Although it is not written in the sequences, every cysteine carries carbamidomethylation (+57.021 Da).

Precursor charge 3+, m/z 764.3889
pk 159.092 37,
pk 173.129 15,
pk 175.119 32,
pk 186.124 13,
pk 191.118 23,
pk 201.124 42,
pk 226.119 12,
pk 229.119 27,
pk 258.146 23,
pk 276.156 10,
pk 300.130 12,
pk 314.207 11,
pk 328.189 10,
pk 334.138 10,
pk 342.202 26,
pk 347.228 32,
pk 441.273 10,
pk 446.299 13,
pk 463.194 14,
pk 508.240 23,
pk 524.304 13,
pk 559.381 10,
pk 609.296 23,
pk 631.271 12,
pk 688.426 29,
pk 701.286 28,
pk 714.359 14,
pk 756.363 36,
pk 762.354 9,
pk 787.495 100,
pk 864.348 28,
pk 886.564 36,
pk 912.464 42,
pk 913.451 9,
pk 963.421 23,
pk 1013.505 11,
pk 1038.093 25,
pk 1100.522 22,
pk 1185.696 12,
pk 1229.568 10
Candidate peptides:
1) FADDMYSLYGGNAVVELVTVK (90%)
PTMs: none; Error: +11.2 ppm; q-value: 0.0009; Protein: Renin receptor (Atp6ap2, Q9CYN9); Taxon: Mus musculus; Precursor neutral mass: 2290.145 Da
Marked peaks:
pk 159.092 37 "unassigned",
pk 173.129 15 "unassigned",
pk 175.119 32 "unassigned",
pk 186.124 13 "unassigned",
pk 191.118 23 "a_2",
pk 201.124 42 "unassigned",
pk 226.119 12 "unassigned",
pk 229.119 27 "unassigned",
pk 258.146 23 "unassigned",
pk 276.156 10 "unassigned",
pk 300.130 12 "internal GGNA",
pk 314.207 11 "internal LVT",
pk 328.189 10 "internal VVE",
pk 334.138 10 "b_3",
pk 342.202 26 "internal VEL",
pk 347.228 32 "y_3",
pk 441.273 10 "internal VVEL",
pk 446.299 13 "y_4",
pk 463.194 14 "unassigned",
pk 508.240 23 "unassigned",
pk 524.304 13 "unassigned",
pk 559.381 10 "y_5",
pk 609.296 23 "unassigned",
pk 631.271 12 "unassigned",
pk 688.426 29 "y_6",
pk 701.286 28 "unassigned",
pk 714.359 14 "unassigned",
pk 756.363 36 "unassigned",
pk 762.354 9 "unassigned",
pk 787.495 100 "y_7",
pk 864.348 28 "unassigned",
pk 886.564 36 "y_8",
pk 912.464 42 "unassigned",
pk 913.451 9 "unassigned",
pk 963.421 23 "unassigned",
pk 1013.505 11 "unassigned",
pk 1038.093 25 "unassigned",
pk 1100.522 22 "unassigned",
pk 1185.696 12 "y_12",
pk 1229.568 10 "unassigned"

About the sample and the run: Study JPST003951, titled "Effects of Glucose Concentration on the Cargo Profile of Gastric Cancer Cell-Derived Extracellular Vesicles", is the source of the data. Sampled organism(s): Mus musculus. Enzyme used for proteolysis: trypsin. The instrument in this experiment was Q Exactive.